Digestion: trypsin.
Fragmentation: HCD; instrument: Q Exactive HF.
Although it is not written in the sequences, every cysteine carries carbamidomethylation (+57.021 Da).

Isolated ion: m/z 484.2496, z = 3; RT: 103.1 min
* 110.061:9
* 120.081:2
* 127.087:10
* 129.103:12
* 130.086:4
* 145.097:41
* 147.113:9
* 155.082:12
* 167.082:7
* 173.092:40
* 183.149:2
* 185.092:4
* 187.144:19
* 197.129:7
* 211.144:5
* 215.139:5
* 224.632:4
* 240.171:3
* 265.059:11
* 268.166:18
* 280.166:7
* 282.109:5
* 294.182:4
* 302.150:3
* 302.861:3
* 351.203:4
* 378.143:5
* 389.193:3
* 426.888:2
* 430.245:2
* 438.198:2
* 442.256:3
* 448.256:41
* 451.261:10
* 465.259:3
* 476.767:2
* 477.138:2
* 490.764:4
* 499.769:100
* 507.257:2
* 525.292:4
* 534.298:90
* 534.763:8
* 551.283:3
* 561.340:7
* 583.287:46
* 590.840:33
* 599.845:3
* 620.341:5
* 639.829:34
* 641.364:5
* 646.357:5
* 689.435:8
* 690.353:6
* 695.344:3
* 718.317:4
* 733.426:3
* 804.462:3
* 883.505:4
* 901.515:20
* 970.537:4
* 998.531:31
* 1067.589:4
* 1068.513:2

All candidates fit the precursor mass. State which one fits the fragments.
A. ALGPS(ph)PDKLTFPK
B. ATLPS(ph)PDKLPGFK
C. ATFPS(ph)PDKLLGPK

B.

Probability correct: 99%
Identified fragments:
| m/z | ion |
|---|---|
| 120.081 | imm F |
| 129.103 | y1-H2O |
| 130.086 | y1-NH3 |
| 145.097 | a2 |
| 147.113 | y1 |
| 155.082 | b2-H2O |
| 173.092 | b2 |
| 183.149 | int LP-CO |
| 187.144 | int TL-CO |
| 197.129 | int TL-H2O |
| 211.144 | int LP |
| 215.139 | int TL |
| 224.632 | y4^2 |
| 265.059 | int PS(ph) |
| 268.166 | b3-H2O |
| 294.182 | y2 |
| 302.150 | int PGF |
| 351.203 | y3 |
| 378.143 | int LPS(ph) |
| 389.193 | y10^3 |
| 426.888 | y11^3 |
| 430.245 | y4-H2O |
| 442.256 | y8-H2O^2 |
| 448.256 | y4 |
| 451.261 | y8^2 |
| 477.138 | int PS(ph)PD |
| 534.298 | y10-H3PO4^2 |
| 534.763 | y9^2 |
| 561.340 | y5 |
| 583.287 | y10^2 |
| 590.840 | y11-H3PO4^2 |
| 639.829 | y11^2 |
| 641.364 | y12-H3PO4^2 |
| 689.435 | y6 |
| 690.353 | y12^2 |
| 718.317 | int PS(ph)PDKL |
| 804.462 | y7 |
| 883.505 | y8-H2O |
| 901.515 | y8 |
| 970.537 | y9-H3PO4 |
| 1067.589 | y10-H3PO4 |
| 1068.513 | y9 |